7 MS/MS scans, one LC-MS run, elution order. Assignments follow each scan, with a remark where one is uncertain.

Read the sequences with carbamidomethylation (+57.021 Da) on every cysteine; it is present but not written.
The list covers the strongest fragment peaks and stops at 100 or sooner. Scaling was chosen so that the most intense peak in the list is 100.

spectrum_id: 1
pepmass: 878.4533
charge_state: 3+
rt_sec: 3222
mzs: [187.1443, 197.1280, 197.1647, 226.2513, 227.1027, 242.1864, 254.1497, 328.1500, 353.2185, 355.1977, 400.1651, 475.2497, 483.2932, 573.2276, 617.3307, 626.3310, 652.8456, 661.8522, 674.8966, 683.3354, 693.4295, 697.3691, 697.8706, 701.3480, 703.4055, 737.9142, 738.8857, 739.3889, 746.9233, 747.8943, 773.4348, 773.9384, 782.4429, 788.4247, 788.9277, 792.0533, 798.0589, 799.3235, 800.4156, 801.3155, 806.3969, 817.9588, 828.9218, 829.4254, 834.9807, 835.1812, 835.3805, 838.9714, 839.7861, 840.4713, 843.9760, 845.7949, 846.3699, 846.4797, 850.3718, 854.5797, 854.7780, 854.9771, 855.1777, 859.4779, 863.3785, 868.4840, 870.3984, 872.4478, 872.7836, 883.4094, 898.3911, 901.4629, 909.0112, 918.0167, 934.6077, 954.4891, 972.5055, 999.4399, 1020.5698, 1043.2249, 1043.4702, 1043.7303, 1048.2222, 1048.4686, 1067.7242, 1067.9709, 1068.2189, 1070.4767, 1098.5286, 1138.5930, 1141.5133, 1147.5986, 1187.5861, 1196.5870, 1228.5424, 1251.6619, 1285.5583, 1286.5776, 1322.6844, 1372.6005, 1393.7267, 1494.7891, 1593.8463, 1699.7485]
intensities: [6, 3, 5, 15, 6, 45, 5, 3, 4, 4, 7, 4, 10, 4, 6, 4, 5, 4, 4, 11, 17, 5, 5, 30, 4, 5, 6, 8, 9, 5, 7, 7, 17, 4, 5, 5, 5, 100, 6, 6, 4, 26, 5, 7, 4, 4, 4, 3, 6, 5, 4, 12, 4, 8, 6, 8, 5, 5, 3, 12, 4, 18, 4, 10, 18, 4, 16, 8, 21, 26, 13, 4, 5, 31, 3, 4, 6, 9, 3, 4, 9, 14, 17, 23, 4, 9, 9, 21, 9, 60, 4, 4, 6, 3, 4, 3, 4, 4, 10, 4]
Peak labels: internal PV 197.13, internal PE 227.10, b2+ 242.19, internal PVG 254.15, internal PET 328.15, internal PVGT 355.20, y7++ 400.17, y5-H3PO4+ 475.25, internal PVGTK 483.29, y5+ 573.23, b13++ 674.90, y7-H3PO4+ 701.35, b14++ 703.41, b15-H2O++ 737.91, b15++ 746.92, b16-H2O++ 773.43, b16-H2O++ iso1 773.94, b16++ 782.44, y24+++ 798.06, y7+ 799.32, y8-H3PO4+ 800.42, b17++ 817.96, prec-H3PO4+++ 845.79, y17++ 850.37, b18-H2O++ 859.48, b18++ 868.48, prec-H2O+++ 872.45, prec-NH3+++ 872.78, y8+ 898.39, y9-H3PO4+ 901.46, b19-H2O++ 909.01, b19++ 918.02, b9+ 934.61, y10-H3PO4+ 972.51, y9+ 999.44, y10+ 1070.48, y22++ 1098.53, y11+ 1141.51, y24-H3PO4++ 1147.60, y13-H3PO4+ 1187.59, y24++ 1196.59, y12+ 1228.54, y13+ 1285.56, y14+ 1372.60, y17+ 1699.75
Top candidate: LKPVGTKPIPETSGSAATVPESS[+79.9663]TAK
Conf.: 35%
Lower-ranked matches: LKPVGTKPIPETSGSAATVPES[+79.9663]STAK - 35%; LKPVGTKPIPETSGSAATVPESST[+79.9663]AK - 15%
The site of the modification is ambiguous.
Measured neutral mass: 2632.338 Da

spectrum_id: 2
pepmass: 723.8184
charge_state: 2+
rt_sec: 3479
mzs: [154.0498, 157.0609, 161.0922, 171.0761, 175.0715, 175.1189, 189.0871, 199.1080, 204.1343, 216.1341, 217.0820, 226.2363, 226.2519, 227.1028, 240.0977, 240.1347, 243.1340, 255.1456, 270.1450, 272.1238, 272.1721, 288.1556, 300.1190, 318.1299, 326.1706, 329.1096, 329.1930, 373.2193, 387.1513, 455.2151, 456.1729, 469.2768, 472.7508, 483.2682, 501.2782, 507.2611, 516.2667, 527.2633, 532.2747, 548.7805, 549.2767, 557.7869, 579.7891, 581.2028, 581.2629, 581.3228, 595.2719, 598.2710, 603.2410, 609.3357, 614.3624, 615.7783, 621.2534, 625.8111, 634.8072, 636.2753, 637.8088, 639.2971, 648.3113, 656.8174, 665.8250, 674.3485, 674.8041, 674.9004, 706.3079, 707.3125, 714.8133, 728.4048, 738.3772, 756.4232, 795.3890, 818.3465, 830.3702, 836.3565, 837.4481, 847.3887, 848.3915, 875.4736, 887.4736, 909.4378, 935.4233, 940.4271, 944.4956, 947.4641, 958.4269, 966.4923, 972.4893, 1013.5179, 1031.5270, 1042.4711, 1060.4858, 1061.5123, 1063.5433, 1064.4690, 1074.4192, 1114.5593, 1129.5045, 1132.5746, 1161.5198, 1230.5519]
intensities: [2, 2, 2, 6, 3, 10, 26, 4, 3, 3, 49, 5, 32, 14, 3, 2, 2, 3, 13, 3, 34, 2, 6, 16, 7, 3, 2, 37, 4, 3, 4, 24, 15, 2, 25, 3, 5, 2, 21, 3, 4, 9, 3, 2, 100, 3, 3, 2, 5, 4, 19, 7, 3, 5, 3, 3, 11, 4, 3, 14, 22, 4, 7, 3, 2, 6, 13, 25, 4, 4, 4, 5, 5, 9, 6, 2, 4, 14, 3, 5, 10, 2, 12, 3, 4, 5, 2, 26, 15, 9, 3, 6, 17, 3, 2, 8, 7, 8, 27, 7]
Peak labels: y1+ 175.12, a2+ 189.09, internal TP 199.11, b2+ 217.08, y2-NH3+ 255.15, y2+ 272.17, b3-H2O+ 300.12, b3+ 318.13, y3+ 373.22, b4-H2O+ 387.15, y8-H3PO4++ 472.75, y4-H2O+ 483.27, y4+ 501.28, y9-H3PO4++ 516.27, y5+ 614.36, y10++ 615.78, b6-H3PO4+ 621.25, prec-H2O++ 714.81, y6+ 728.40, y7+ 875.47, y8-H3PO4+ 944.50, y9-H3PO4+ 1031.53, y8+ 1042.47, b9+ 1074.42, y9+ 1129.50, y10-H3PO4+ 1132.57, y10+ 1230.55
Top candidate: SETSS[+79.9663]FNLQTPR
Conf.: 99%
Modifications: phosphorylation on S5 | Formula: C57H92N17O25P | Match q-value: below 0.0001 | Measured neutral mass: 1445.622 Da

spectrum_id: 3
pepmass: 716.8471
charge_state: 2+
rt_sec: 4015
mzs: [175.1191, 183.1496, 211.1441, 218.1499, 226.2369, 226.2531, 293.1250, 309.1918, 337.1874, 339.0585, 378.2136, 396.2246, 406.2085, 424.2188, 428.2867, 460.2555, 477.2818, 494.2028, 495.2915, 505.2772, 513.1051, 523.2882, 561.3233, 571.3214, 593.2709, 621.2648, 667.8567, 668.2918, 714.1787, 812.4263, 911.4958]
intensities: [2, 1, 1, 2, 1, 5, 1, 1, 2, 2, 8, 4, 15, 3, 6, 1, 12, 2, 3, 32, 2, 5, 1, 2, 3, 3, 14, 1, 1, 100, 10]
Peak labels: y1+ 175.12, internal PI-CO 183.15, internal PI 211.14, b5-H3PO4+ 424.22, b6-H3PO4+ 523.29, y11++ 561.32, y5+ 571.32, a6+ 593.27, b6+ 621.26, prec-H3PO4++ 667.86, y8+ 812.43, y9+ 911.50
Top candidate: S[+79.9663]SGPIVPGSGPLER
Conf.: 55%
Lower-ranked matches: SS[+79.9663]GPIVPGSGPLER - 35%
The site of the modification is ambiguous.
Measured neutral mass: 1431.680 Da

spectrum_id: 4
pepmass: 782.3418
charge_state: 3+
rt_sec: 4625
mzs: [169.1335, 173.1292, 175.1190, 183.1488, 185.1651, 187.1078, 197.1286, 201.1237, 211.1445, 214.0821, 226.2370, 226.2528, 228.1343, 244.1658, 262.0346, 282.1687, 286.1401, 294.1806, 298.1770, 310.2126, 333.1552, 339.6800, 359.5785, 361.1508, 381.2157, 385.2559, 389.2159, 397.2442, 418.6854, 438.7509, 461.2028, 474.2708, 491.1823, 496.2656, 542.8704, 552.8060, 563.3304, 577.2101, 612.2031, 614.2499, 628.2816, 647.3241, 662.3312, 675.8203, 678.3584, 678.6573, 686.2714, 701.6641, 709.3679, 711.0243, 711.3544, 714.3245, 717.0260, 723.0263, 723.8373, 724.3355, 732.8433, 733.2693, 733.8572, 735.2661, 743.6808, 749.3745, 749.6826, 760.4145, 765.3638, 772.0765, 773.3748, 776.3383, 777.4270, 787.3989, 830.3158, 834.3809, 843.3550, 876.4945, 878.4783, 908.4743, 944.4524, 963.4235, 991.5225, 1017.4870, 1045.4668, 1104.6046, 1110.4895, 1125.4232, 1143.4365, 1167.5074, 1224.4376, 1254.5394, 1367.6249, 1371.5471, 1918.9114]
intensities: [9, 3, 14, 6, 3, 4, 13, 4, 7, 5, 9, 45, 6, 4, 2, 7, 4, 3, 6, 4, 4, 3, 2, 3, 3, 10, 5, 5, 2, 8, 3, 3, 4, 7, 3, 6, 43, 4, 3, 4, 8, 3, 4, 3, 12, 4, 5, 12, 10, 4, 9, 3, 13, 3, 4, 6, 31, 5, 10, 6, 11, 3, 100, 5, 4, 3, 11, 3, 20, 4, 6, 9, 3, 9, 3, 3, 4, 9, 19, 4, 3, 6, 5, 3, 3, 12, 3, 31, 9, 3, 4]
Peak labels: y1+ 175.12, b3-H3PO4+ 214.08, y4++ 282.17, y5++ 339.68, b4-H3PO4+ 361.15, y6++ 389.22, y7++ 438.75, y8++ 496.27, y9++ 552.81, y4+ 563.33, b11-H2O++ 612.20, y5+ 678.36, y17+++ 678.66, b13-H3PO4++ 686.27, y12++ 709.37, b13++ 735.27, prec-H3PO4+++ 749.68, prec-H2O+++ 776.34, y6+ 777.43, y14-H3PO4++ 787.40, b8-H3PO4+ 830.32, y7+ 876.49, y8+ 991.52, y17++ 1017.49, y9+ 1104.60, b11-H3PO4+ 1143.44, b13-H3PO4+ 1371.55
Top candidate: SGS[+79.9663]FSKSS[+79.9663]PSELDVVDPYKR
Conf.: 40%
Lower-ranked matches: S[+79.9663]GSFSKSS[+79.9663]PSELDVVDPYKR - 25%; SGS[+79.9663]FSKS[+79.9663]SPSELDVVDPYKR - 15%; S[+79.9663]GSFSKS[+79.9663]SPSELDVVDPYKR - 10%
The site of the modification is ambiguous.
Measured neutral mass: 2344.004 Da

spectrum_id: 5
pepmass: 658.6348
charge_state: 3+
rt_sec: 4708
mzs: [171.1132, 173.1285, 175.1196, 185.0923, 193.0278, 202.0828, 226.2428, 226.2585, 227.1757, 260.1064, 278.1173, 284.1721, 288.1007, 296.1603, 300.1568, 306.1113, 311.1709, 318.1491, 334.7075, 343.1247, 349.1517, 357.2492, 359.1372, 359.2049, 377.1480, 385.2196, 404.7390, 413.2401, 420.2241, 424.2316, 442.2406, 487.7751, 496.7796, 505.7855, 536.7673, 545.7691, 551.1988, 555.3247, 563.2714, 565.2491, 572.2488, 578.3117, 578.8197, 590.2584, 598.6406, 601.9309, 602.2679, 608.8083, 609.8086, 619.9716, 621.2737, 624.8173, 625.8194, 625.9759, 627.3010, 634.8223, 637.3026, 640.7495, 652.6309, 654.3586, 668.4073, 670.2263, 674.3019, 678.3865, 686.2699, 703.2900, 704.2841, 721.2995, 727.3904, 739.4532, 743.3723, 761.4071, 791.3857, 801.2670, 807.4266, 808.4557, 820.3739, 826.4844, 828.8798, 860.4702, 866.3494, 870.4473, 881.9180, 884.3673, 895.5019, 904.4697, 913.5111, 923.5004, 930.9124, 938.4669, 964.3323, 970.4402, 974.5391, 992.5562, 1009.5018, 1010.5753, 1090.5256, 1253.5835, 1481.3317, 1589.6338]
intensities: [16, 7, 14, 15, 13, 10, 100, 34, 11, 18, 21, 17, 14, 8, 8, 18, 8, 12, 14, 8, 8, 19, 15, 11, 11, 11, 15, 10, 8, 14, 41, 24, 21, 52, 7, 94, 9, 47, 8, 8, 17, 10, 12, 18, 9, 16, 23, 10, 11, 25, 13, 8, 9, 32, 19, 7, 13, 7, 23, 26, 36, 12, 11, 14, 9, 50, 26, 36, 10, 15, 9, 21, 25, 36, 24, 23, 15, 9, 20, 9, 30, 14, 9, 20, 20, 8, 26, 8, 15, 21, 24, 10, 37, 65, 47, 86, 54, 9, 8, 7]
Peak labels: b2+ 171.11, internal PS 185.09, internal LL 227.18, y2+ 284.17, internal M[+15.9949]GT-H2O 288.10, internal M[+15.9949]GT 306.11, b4-CH4SO+ 311.17, b3+ 318.15, y6++ 334.71, y3+ 385.22, y8-H3PO4++ 404.74, y4-H2O+ 424.23, y4+ 442.24, y10-H3PO4++ 496.78, y10-H2O++ 536.77, y10++ 545.77, y5+ 555.32, b6-H2O+ 572.25, y11-H3PO4++ 578.31, b6+ 590.26, y16+++ 601.93, y16+++ iso1 602.27, prec-H3PO4+++ 625.98, y11++ 627.30, prec-CH4SO+++ 637.30, prec-H2O+++ 652.63, y6+ 668.41, b7-H2O+ 703.29, b7-NH3+ 704.28, b7+ 721.30, y7+ 739.45, y8-H3PO4+ 808.46, y15-NH3++ 820.37, y15++ 828.88, b8-H2O+ 866.35, y17-H3PO4++ 881.92, b8+ 884.37, y9-H3PO4+ 895.50, y17++ 930.91, y10-H3PO4+ 992.56, y10+ 1090.53, y11+ 1253.58
Top candidate: LGM[+15.9949]GTNMYPSS[+79.9663]ALLGTHK
Conf.: 60%
Lower-ranked matches: LGM[+15.9949]GTNMYPS[+79.9663]SALLGTHK - 35%
The site of the modification is ambiguous.
Measured neutral mass: 1972.883 Da

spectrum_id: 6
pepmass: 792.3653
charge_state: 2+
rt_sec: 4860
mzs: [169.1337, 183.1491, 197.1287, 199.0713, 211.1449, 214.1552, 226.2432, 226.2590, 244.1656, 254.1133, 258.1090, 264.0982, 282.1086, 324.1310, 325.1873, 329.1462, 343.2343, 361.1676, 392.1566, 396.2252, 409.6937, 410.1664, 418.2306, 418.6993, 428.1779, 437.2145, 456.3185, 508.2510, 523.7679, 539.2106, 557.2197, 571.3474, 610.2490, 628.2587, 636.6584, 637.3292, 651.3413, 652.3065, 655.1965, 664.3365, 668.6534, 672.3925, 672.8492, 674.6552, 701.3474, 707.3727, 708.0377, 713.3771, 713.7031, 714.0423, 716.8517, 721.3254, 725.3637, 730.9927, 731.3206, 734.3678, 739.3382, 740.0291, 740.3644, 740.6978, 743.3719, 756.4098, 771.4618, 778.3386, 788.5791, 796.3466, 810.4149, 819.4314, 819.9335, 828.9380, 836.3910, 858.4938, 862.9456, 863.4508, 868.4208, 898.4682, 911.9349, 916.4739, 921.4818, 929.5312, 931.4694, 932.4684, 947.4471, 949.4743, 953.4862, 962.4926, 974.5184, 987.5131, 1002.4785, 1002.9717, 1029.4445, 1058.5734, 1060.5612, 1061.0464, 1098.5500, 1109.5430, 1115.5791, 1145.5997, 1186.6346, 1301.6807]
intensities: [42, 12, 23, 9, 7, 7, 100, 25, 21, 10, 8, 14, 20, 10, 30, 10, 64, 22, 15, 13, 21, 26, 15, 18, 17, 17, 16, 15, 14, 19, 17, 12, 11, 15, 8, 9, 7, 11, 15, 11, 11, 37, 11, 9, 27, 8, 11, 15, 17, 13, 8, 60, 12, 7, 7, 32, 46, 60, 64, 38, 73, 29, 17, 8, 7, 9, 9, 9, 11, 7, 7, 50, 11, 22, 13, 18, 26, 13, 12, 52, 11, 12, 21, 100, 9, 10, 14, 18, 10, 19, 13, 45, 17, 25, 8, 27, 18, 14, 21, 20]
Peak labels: b2-H3PO4+ 199.07, internal QEA 329.15, y3+ 343.23, b4-H3PO4+ 428.18, y4+ 456.32, b5-H3PO4+ 557.22, y5+ 571.35, b6-H3PO4+ 628.26, b5+ 655.20, y6+ 672.39, prec-H3PO4++ 743.37, y7+ 771.46, y8+ 858.49, y9+ 929.53, y10+ 1058.57, y11+ 1186.63
Top candidate: [+42.0106]-S[+79.9663]STQEASVTDLPVK
Conf.: 60%
Lower-ranked matches: [+42.0106]-SS[+79.9663]TQEASVTDLPVK - 25%; [+42.0106]-SST[+79.9663]QEASVTDLPVK - 10%
The site of the modification is ambiguous.
Measured neutral mass: 1582.716 Da

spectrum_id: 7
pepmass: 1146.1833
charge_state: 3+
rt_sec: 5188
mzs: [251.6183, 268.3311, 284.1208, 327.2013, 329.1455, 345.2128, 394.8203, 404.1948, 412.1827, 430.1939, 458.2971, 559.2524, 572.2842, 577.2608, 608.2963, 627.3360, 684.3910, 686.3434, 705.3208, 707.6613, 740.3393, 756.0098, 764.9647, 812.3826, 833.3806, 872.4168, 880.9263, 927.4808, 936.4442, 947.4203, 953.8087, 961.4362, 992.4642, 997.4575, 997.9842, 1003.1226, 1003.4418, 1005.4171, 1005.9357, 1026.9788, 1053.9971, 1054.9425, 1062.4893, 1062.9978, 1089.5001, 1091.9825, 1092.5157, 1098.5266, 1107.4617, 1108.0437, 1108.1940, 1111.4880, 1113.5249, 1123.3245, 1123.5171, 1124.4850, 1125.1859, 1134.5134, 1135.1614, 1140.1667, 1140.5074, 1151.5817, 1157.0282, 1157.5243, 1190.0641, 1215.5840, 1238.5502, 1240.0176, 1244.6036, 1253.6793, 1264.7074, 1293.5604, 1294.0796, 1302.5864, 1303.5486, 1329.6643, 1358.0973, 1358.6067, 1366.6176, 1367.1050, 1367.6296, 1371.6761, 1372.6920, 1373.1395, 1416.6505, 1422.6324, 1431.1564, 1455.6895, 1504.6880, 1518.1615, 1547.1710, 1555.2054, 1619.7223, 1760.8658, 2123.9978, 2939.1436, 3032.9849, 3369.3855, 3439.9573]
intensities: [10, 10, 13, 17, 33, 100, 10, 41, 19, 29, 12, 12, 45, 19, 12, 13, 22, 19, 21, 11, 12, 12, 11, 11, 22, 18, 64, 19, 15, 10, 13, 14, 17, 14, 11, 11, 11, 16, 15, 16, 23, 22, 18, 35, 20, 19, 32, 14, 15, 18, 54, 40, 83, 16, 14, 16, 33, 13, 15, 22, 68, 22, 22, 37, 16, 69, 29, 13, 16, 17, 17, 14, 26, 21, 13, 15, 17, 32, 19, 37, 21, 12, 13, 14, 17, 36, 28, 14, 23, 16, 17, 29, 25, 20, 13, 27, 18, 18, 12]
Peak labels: y3-H2O+ 327.20, b3+ 329.15, y3+ 345.21, internal FQQ 404.19, b4-H2O+ 412.18, b4+ 430.19, y4+ 458.30, b5-H2O+ 559.25, b5+ 577.26, y11++ 627.34, y6+ 684.39, b6+ 705.32, b7+ 833.38, y16-NH3++ 872.42, y16++ 880.93, y8+ 927.48, y17-H2O++ 936.44, b8+ 961.44, y18++ 1026.98, b9-NH3+ 1107.46, y20-H3PO4++ 1108.04, prec-H3PO4+++ 1113.52, b9+ 1124.49, prec-H2O+++ 1140.17, prec-NH3+++ 1140.51, y20++ 1157.03, y20++ iso1 1157.52, y21++ 1238.55, y11+ 1253.68, y22-H2O++ 1293.56, y22-NH3++ 1294.08, y22++ 1302.59, b22-H2O++ 1303.55, y23-NH3++ 1358.10, y23-NH3++ iso1 1358.61, y23++ 1366.62, y16+ 1760.87
Top candidate: AQETFQQQYMEYEPTGAT[+79.9663]PTKNEPEIPTK
Conf.: 75%
Lower-ranked matches: AQETFQQQYMEYEPT[+79.9663]GATPTKNEPEIPTK - 20%
The site of the modification is ambiguous.
Measured neutral mass: 3435.528 Da

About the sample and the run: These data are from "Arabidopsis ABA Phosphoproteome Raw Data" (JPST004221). The sample was obtained from Arabidopsis thaliana. The study tracks how the Arabidopsis phosphoproteome responds to abscisic acid over time in shoots and roots. Two-week-old wild-type Col-0 seedlings were treated with 50 µM ABA for 0, 15, 30 and 90 min, with three independent biological replicates per condition. Sample conditions: strain: Col-0; genotype: wild type; material: root; treatment: abscisic acid (ABA); dose: 50 µM; time: 0 min; extract: phosphopeptide enrichment (HAMMOC). Digest: trypsin. Instrument: Q Exactive (fragmentation by HCD).